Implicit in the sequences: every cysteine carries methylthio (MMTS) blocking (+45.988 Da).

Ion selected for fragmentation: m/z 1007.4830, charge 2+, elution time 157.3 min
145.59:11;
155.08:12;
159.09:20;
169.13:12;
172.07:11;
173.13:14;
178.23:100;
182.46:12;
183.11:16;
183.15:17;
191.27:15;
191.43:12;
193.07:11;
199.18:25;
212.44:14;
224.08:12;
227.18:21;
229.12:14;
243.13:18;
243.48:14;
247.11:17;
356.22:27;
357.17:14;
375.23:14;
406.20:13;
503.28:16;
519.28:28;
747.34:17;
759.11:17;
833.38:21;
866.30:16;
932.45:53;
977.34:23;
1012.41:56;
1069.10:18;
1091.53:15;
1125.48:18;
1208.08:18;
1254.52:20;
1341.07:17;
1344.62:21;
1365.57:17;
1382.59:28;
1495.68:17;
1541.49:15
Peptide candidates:
#1 LLEYIQEISCASDQVEK	99%
Theoretical neutral mass: 2012.9435 Da; Precursor error: +4.0 ppm; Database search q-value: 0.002; Protein: Hyaluronan mediated motility receptor (Hmmr, Q00547); Protein's organism: Mus musculus; Precursor neutral mass: 2012.951 Da
Assigned peaks:
m/z 199.18: a2
m/z 227.18: b2
m/z 356.22: b3
m/z 357.17: internal QVE
m/z 375.23: y3
m/z 406.20: internal LEY
m/z 503.28: y4
m/z 519.28: b4
m/z 1012.41: y9
m/z 1125.48: y10
m/z 1254.52: y11
m/z 1365.57: y12-NH3
m/z 1382.59: y12
m/z 1495.68: y13

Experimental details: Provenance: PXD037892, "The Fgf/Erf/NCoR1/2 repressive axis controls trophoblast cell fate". Sample source (organism): Mus musculus. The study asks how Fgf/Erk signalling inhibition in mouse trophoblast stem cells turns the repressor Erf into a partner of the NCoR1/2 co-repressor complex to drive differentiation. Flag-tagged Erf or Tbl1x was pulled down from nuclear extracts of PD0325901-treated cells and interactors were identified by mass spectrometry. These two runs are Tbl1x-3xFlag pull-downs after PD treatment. Anti-FLAG M2 co-immunoprecipitation from nuclear extracts of Tbl1x-3xFlag trophoblast stem cells; on-bead trypsin/LysC digestion; nano RSLC coupled to Orbitrap Fusion Lumos or Q Exactive HF. Sample details: strain: TSGFP trophoblast stem cell line; material: trophoblast stem cells; genotype: Tbl1x-3xFlag overexpression; treatment: PD0325901; dose: 3 µM; extract: anti-FLAG co-immunoprecipitation of nuclear extract, on-bead digest; method: Orbitrap Fusion Lumos. Protease for the digest: trypsin. Fragment ions were generated by HCD.